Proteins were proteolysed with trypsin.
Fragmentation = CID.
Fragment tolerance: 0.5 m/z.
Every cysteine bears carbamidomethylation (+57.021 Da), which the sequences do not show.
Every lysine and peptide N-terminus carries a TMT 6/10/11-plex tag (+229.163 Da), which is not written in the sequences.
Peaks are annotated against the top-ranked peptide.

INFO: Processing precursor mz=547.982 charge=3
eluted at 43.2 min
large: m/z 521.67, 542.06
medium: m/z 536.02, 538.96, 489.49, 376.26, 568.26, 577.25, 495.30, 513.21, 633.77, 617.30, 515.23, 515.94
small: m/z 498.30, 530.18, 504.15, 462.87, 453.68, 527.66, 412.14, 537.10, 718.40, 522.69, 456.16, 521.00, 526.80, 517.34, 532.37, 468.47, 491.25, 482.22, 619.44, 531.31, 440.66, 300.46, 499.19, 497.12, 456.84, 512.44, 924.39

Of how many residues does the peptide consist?
A total of 11 residues.

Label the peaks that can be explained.
376.26 → y1 +K
489.49 → y2 +L
617.30 → y3 +Q
718.40 → y4 +T
412.14 → b6(2+)
462.87 → b7(2+) +T
513.21 → b8(2+) +T
633.77 → b10(2+) +QL
453.68 → b7-H2O(2+)
568.26 → b9-H2O(2+)
542.06 → precursor-H2O(3+)

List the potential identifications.
LGHGDNTTQLK (prob. 0.99)

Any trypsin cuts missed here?
None.